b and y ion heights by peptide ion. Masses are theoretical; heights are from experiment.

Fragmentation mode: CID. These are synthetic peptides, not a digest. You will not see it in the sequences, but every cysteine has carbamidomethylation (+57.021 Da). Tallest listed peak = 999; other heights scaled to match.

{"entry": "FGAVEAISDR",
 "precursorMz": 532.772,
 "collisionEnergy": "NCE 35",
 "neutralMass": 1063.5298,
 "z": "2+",
 "mz_values": [175.119, 205.097, 276.134, 290.146, 345.674, 375.203, 377.178, 395.209, 430.727, 459.238, 490.262, 504.245, 561.299, 575.282, 688.366, 690.342, 775.398, 789.410, 860.447, 890.425, 917.469],
 "intensity_values": [30, 150, 320, 60, 10, 200, 380, 30, 30, 50, 310, 160, 440, 130, 180, 999, 40, 410, 120, 20, 70],
 "label": ["y1", "b2", "b3", "y2", "y6^2", "b4", "y3", "y7^2", "y8^2", "y9^2", "y4", "b5", "y5", "b6", "b7", "y6", "b8", "y7", "y8", "b9", "y9"]}

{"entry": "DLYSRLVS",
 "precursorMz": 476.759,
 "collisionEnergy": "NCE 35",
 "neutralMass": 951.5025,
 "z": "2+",
 "mz_values": [205.118, 229.118, 318.202, 362.703, 374.703, 392.182, 419.245, 424.237, 561.336, 635.315, 724.399, 748.399, 847.467],
 "intensity_values": [30, 110, 30, 70, 70, 70, 30, 999, 130, 40, 300, 220, 220],
 "label": ["y2", "b2", "y3", "y6^2", "b6^2", "b3", "y7^2", "b7^2", "y5", "b5", "y6", "b6", "b7"]}

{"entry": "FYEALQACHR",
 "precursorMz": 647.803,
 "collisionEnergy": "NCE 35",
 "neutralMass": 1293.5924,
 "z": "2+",
 "mz_values": [311.139, 312.178, 392.698, 428.216, 440.182, 472.209, 492.738, 511.219, 543.246, 560.748, 574.269, 624.303, 671.304, 752.361, 784.388, 823.398, 855.425, 983.429, 984.468, 1120.488, 1147.531],
 "intensity_values": [330, 160, 40, 150, 200, 460, 460, 300, 869, 40, 270, 280, 999, 130, 679, 100, 629, 60, 599, 160, 30],
 "label": ["b2", "y2", "y6^2", "y7^2", "b3", "y3", "y8^2", "b4", "y4", "b9^2", "y9^2", "b5", "y5", "b6", "y6", "b7", "y7", "b8", "y8", "b9", "y9"]}

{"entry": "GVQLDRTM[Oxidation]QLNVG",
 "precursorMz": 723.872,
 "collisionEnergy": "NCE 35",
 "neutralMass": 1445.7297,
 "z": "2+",
 "mz_values": [513.267, 523.258, 579.800, 636.822, 645.827, 669.368, 677.329, 686.356, 695.361, 770.416, 917.451, 1045.510, 1158.594],
 "intensity_values": [10, 100, 50, 290, 20, 40, 160, 999, 20, 20, 20, 30, 70],
 "label": ["b5", "b9^2", "b10^2", "b11^2", "y11^2", "b6", "y6", "b12^2", "y12^2", "b7", "b8", "b9", "b10"]}

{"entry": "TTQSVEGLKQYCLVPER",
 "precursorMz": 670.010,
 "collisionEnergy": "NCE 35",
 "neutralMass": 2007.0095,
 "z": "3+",
 "mz_values": [203.103, 331.161, 387.202, 401.214, 418.193, 468.734, 472.756, 500.283, 517.262, 532.763, 536.785, 596.811, 613.367, 618.317, 646.304, 653.353, 681.864, 698.332, 703.326, 746.385, 754.874, 773.397, 795.919, 804.409, 816.410, 839.435, 903.464, 936.461, 944.505, 953.988, 1064.519, 1072.563, 1235.627],
 "intensity_values": [20, 20, 30, 450, 30, 90, 10, 300, 80, 50, 50, 470, 320, 110, 90, 140, 390, 150, 20, 999, 230, 210, 220, 360, 80, 559, 619, 70, 30, 10, 20, 50, 30],
 "label": ["b2", "b3", "y6^2", "y3", "b4", "y7^2", "b9^2", "y4", "b5", "y8^2", "b10^2", "y9^2", "y5", "b11^2", "b6", "y10^2", "y11^2", "b12^2", "b7", "y12^2", "b13^2", "y6", "y13^2", "b14^2", "b8", "y14^2", "y15^2", "y7", "b9", "y16^2", "y8", "b10", "b11"]}

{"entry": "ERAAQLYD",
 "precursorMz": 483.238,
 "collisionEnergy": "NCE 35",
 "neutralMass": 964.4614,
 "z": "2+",
 "mz_values": [286.151, 297.108, 335.188, 410.192, 416.719, 418.717, 428.225, 538.251, 556.284, 669.368, 680.325, 832.431],
 "intensity_values": [30, 340, 40, 110, 999, 20, 40, 70, 130, 450, 30, 100],
 "label": ["b2", "y2", "b6^2", "y3", "b7^2", "y7^2", "b4", "y4", "b5", "b6", "y6", "b7"]}

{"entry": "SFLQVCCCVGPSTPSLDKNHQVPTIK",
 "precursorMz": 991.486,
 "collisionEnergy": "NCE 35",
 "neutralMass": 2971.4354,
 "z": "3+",
 "mz_values": [343.216, 348.192, 411.745, 458.297, 476.250, 532.814, 557.366, 575.319, 590.328, 685.424, 690.386, 735.349, 738.912, 789.436, 822.483, 832.952, 881.478, 895.380, 909.989, 936.526, 959.523, 1018.966, 1039.539, 1055.411, 1064.621, 1075.987, 1119.554, 1144.516, 1154.479, 1179.648, 1199.569, 1208.546, 1211.501, 1249.103, 1258.080, 1292.732, 1308.553, 1357.130, 1369.675, 1379.764, 1395.585, 1413.672, 1443.209, 1476.817, 1496.633, 1908.829],
 "intensity_values": [10, 30, 20, 200, 30, 40, 130, 100, 60, 40, 20, 20, 350, 90, 20, 20, 360, 70, 839, 40, 400, 30, 220, 70, 50, 30, 90, 70, 80, 60, 999, 100, 50, 619, 100, 60, 60, 20, 80, 30, 10, 50, 20, 30, 40, 10],
 "label": ["y6^2", "b3", "y7^2", "y4", "b4", "y9^2", "y5", "b5", "y10^2", "y6", "y12^2", "b6", "y13^2", "y14^2", "y7", "y15^2", "y16^2", "b7", "y17^2", "y8", "y18^2", "b18^2", "y19^2", "b8", "y9", "b19^2", "y20^2", "b20^2", "b9", "y10", "y21^2", "b21^2", "b10", "y22^2", "b22^2", "y11", "b11", "b24^2", "y24^2", "y12", "b12", "b25^2", "y25^2", "y13", "b13", "b17"]}

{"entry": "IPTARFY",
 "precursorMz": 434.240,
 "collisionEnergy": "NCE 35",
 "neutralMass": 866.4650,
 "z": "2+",
 "mz_values": [211.144, 329.150, 343.703, 377.698, 556.288, 657.336, 754.388],
 "intensity_values": [60, 40, 20, 999, 30, 180, 110],
 "label": ["b2", "y2", "b6^2", "y6^2", "y4", "y5", "y6"]}

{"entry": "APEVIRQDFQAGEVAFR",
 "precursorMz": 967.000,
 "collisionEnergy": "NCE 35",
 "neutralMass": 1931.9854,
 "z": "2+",
 "mz_values": [298.140, 322.187, 393.224, 397.208, 492.293, 570.278, 592.807, 621.336, 656.836, 666.393, 678.357, 712.357, 721.357, 749.394, 768.900, 794.452, 806.410, 818.434, 877.453, 879.944, 882.955, 909.479, 931.481, 1024.521, 1056.547, 1139.548, 1184.606, 1255.643, 1267.607, 1312.664, 1441.707, 1540.775, 1611.812, 1758.881],
 "intensity_values": [10, 10, 20, 30, 140, 20, 20, 20, 20, 80, 60, 30, 30, 80, 30, 50, 10, 290, 50, 20, 160, 809, 50, 999, 50, 110, 80, 50, 140, 30, 240, 60, 30, 120],
 "label": ["b3", "y2", "y3", "b4", "y4", "y10^2", "b10^2", "y5", "b12^2", "b6", "y6", "y12^2", "b13^2", "y7", "y13^2", "b7", "b15^2", "y14^2", "y8", "b16^2", "y15^2", "b8", "y16^2", "y9", "b9", "y10", "b10", "b11", "y11", "b12", "b13", "b14", "b15", "b16"]}

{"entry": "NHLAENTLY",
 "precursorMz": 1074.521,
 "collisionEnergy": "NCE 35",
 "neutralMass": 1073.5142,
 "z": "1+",
 "mz_values": [365.193, 436.230, 510.256, 565.273, 639.298, 679.316, 710.336, 780.363, 823.420, 893.448, 960.479],
 "intensity_values": [110, 80, 10, 130, 10, 200, 10, 450, 70, 999, 60],
 "label": ["b3", "b4", "y4", "b5", "y5", "b6", "y6", "b7", "y7", "b8", "y8"]}

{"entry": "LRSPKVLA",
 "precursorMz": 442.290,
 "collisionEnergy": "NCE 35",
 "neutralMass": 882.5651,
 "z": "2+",
 "mz_values": [203.139, 270.192, 291.690, 302.207, 341.224, 357.224, 385.748, 397.766, 430.302, 527.355, 582.372, 614.387, 681.441],
 "intensity_values": [170, 40, 40, 20, 180, 40, 50, 999, 10, 10, 270, 30, 330],
 "label": ["y2", "b2", "b5^2", "y3", "b6^2", "b3", "y7^2", "b7^2", "y4", "y5", "b5", "y6", "b6"]}

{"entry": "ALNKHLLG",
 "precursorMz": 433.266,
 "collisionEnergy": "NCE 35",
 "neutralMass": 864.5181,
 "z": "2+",
 "mz_values": [185.128, 189.123, 214.137, 282.666, 284.184, 299.171, 302.207, 339.208, 341.206, 395.750, 397.748, 427.266, 439.266, 564.325, 567.361, 677.409, 681.404],
 "intensity_values": [150, 130, 20, 20, 10, 30, 40, 270, 260, 999, 170, 250, 40, 100, 90, 290, 370],
 "label": ["b2", "y2", "b4^2", "b5^2", "y5^2", "b3", "y3", "b6^2", "y6^2", "b7^2", "y7^2", "b4", "y4", "b5", "y5", "b6", "y6"]}

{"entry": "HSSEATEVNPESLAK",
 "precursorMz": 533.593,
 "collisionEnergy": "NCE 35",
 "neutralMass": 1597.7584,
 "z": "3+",
 "mz_values": [218.150, 307.132, 322.684, 331.234, 371.654, 379.706, 418.266, 421.188, 429.240, 441.173, 478.209, 493.761, 512.210, 526.736, 544.285, 547.309, 591.257, 613.258, 634.773, 644.361, 691.315, 726.834, 742.300, 758.404, 841.369, 857.473, 955.412, 986.515],
 "intensity_values": [30, 50, 270, 20, 150, 190, 20, 999, 180, 20, 330, 50, 140, 30, 20, 20, 20, 90, 20, 939, 60, 220, 829, 779, 160, 120, 90, 30],
 "label": ["y2", "b6^2", "y6^2", "y3", "b7^2", "y7^2", "y4", "b8^2", "y8^2", "b4", "b9^2", "y9^2", "b5", "b10^2", "y10^2", "y5", "b11^2", "b6", "b12^2", "y6", "b13^2", "b14^2", "b7", "y7", "b8", "y8", "b9", "y9"]}

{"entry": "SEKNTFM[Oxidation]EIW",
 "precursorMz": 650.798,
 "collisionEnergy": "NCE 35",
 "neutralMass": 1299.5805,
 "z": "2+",
 "mz_values": [205.097, 217.082, 318.181, 345.177, 427.689, 447.224, 459.220, 492.211, 542.760, 548.753, 560.267, 594.259, 607.282, 707.336, 741.328, 842.375, 854.371, 956.418, 983.414, 1084.513, 1096.498],
 "intensity_values": [230, 30, 100, 40, 30, 50, 40, 240, 40, 440, 70, 150, 30, 140, 60, 20, 140, 40, 290, 80, 999],
 "label": ["y1", "b2", "y2", "b3", "b7^2", "y3", "b4", "b8^2", "y8^2", "b9^2", "b5", "y4", "y9^2", "b6", "y5", "y6", "b7", "y7", "b8", "y8", "b9"]}